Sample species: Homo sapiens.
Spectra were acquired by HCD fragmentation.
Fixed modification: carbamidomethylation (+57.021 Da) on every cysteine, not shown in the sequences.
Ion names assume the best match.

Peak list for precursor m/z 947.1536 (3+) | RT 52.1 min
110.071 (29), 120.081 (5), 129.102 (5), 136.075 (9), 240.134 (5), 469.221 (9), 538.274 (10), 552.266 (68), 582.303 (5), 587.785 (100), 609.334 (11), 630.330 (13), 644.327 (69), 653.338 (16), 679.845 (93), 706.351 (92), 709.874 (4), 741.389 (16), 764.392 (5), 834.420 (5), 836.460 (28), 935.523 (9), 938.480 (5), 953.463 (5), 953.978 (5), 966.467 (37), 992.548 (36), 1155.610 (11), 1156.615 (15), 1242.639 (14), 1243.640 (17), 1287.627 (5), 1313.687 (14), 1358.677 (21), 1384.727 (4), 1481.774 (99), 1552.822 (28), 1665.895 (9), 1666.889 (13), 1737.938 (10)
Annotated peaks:
m/z 609.334: y5
m/z 836.460: y8
m/z 935.523: y9
m/z 992.548: y10
m/z 1155.610: y11
m/z 1242.639: y12
m/z 1313.687: y13
m/z 1384.727: y14
m/z 1481.774: y15
m/z 741.389: y15(2+)
m/z 1552.822: y16
m/z 1665.895: y17
m/z 706.351: b6
m/z 966.467: b8
m/z 552.266: b9(2+)
m/z 587.785: b10(2+)
m/z 644.327: b11(2+)
m/z 1358.677: b12
m/z 679.845: b12(2+)
m/z 240.134: int. APA
m/z 469.221: int. PYHA
m/z 582.303: int. PYHAL
m/z 653.338: int. PYHALA
m/z 110.071: imm H
m/z 136.075: imm Y
m/z 1156.615: y11 13C
m/z 1243.640: y12 13C
m/z 1666.889: y17 13C
Call: RVYTADPYHALAPAASYGVGAVASLYR
Match confidence: 99%
Molecular formula: C130H195N35O37 | Error: -2.2 ppm | Explained intensity: 92% | Bonds covered: 14 of 26 | Source protein: RNA binding protein fox-1 homolog 2 (RBFOX2, O43251) | Protein positions: 355-381 | Stretches of unproven order: R1-D6, P7-Y8, G20-V22, A23-R27